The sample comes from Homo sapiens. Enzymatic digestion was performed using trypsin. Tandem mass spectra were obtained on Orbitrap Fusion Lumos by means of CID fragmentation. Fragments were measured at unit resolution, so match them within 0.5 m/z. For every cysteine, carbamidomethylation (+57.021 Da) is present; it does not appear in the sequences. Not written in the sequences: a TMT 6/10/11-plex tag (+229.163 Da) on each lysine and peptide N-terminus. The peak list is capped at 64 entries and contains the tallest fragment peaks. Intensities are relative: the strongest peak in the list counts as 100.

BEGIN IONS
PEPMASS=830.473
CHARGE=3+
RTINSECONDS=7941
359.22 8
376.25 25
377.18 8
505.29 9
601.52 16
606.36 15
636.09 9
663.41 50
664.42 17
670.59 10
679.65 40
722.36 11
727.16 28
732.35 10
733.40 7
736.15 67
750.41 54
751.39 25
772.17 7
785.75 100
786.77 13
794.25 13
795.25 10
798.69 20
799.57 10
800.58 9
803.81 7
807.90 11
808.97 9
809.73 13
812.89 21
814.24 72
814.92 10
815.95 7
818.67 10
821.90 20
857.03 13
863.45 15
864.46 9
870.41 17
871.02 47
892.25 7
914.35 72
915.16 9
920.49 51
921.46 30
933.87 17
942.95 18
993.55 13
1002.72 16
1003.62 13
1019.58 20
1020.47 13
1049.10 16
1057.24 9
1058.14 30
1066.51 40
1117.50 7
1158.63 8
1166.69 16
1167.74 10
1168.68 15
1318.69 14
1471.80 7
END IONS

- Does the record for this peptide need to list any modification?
  None to report.

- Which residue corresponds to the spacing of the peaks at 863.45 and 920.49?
  Between the peaks lies a gap of 57.04, matching glycine (G), for which the residue mass is 57.02.

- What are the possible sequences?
  EPRPPSYTISIVGLSGTEK
Match probability: 99%

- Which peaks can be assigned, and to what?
  b12++ 785.75, b15++ 914.35, b13++ 814.24, b11++ 736.15, y5 750.41, y7 920.49, y4 663.41, y18++ 1066.51, b10++ 679.65, y7 iso1 921.46, y1 376.25, y5 iso1 751.39, y8 1019.58, b16++ 942.95, y4 iso1 664.42, b14++ 870.41, y10-H2O++ 601.52, y6 863.45, y3 606.36, b17++ 993.55, y8 iso1 1020.47, y5-H2O 732.35, b10-H2O++ 670.59, y6 iso1 864.46, y2 505.29, b9++ 636.09, b1 359.22, y1 iso1 377.18

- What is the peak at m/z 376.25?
  m/z 376.25 is due to y1, that is, the last residue (K), charge 1+.

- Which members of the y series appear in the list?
  y1, y2, y3, y4, y5, y6, y7, y8 and y18.

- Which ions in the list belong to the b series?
  b1, b9, b10, b11, b12, b13, b14, b15, b16 and b17.

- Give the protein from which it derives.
  Rho GTPase-activating protein 5 (ARHGAP5, Q13017), residues 7 to 25.